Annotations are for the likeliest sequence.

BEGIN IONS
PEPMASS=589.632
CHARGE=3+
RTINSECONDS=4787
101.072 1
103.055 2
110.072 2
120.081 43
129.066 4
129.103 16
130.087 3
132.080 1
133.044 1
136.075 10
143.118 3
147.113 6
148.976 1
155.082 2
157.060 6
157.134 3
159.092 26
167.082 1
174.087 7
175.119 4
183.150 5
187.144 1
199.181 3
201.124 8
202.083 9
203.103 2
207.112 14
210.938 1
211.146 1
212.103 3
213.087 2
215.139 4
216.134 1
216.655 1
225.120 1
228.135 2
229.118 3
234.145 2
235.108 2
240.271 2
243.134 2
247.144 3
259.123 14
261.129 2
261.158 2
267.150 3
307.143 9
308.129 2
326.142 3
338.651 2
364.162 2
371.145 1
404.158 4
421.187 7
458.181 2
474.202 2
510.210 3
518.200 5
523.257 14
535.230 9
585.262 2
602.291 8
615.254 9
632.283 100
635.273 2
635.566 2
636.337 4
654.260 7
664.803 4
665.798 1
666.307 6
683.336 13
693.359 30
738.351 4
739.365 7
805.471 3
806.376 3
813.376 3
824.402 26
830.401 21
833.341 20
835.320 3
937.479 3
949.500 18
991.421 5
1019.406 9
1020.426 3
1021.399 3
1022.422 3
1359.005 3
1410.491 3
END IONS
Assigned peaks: y1 +K at 147.113; y2 +S at 234.145; y5 +GTM at 523.257; y6 +L at 636.337; y7 +G at 693.359; y8 +M at 824.402; y9 +L at 937.479; b2 +DI at 229.118; b6 at 683.336; b7 +F at 830.401; y1-H2O at 129.103; y1-NH3 at 130.087; y2-H2O at 216.134; b6-NH3 at 666.307; b7-NH3 at 813.376; a2 at 201.124; internal-GLG at 228.135; imm(F) at 120.081
Plausible peptides:
1. DIKPDNFLMGLGTMSK - confident, 99%
PTMs: none; Chemical formula: C77H127N19O24S2; Intensity explained: 32%; Backbone bonds with an ion: 9 of 15; Species: Drosophila melanogaster; Observed mass: 1765.874 Da; Residues whose order the peaks leave open: D1-I2, K3-N6, G12-M14

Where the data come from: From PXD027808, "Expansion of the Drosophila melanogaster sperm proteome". Source organism: Drosophila melanogaster. Experimental condition: strain: w1118; material: sperm from seminal vesicles; time: 7 days old; medium: cornmeal medium. The proteins were cleaved with trypsin. What were the spectra measured on? Q Exactive.